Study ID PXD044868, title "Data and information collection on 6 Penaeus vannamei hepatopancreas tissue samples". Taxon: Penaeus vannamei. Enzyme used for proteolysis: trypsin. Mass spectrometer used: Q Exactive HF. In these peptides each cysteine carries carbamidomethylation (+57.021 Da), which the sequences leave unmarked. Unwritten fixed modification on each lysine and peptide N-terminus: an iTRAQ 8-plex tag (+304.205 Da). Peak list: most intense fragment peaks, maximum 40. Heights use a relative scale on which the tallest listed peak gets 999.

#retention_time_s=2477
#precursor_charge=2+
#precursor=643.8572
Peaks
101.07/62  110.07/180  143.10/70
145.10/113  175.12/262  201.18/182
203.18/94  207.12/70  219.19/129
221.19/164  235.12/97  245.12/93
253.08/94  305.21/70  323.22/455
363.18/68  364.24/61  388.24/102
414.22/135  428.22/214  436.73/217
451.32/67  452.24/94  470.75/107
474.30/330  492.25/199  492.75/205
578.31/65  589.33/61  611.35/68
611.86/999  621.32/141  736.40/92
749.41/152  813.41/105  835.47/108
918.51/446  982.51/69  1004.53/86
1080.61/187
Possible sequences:
1. M[Oxidation]VFDVISR: 99%
Precursor mass error: -0.7 ppm; Backbone bonds with an ion: 5 of 7
Fragment ions:
175.12,y1
474.30,y4
589.33,y5
736.40,y6
835.47,y7
452.24,b1
813.41,b4
245.12,y2-NH3
749.41,b4-CH4SO
611.86,p-CH4SO²⁺